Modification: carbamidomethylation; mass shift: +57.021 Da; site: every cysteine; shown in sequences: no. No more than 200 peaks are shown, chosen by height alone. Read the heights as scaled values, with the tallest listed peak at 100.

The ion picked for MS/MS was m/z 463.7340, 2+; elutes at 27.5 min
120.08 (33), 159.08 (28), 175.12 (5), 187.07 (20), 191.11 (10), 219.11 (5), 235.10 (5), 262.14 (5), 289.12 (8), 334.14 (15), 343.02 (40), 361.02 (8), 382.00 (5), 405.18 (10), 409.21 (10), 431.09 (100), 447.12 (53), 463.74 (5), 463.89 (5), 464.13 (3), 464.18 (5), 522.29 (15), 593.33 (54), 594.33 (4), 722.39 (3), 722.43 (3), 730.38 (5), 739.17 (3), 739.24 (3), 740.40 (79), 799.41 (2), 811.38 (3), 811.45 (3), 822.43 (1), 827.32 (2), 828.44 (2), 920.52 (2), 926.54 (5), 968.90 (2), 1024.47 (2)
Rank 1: DAFALFDK
How sure: 0.99
Close rivals: none
Chemical formula: C44H63N9O13 | Mass error: -1.2 ppm | Explained intensity: 50% | Stretches of unproven order: D1-A2, D7-K8
Interpreted peaks: 262.14 (y2) | 409.21 (y3) | 522.29 (y4) | 593.33 (y5) | 740.40 (y6) | 187.07 (b2) | 334.14 (b3) | 405.18 (b4) | 722.39 (y6-H2O) | 159.08 (a2) | 463.74 (p 2+) | 219.11 (internal-AF) | 120.08 (immonium F) | 594.33 (y5 isotope)

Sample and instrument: Proteins were proteolysed with trypsin. The instrument was TripleTOF 6600+.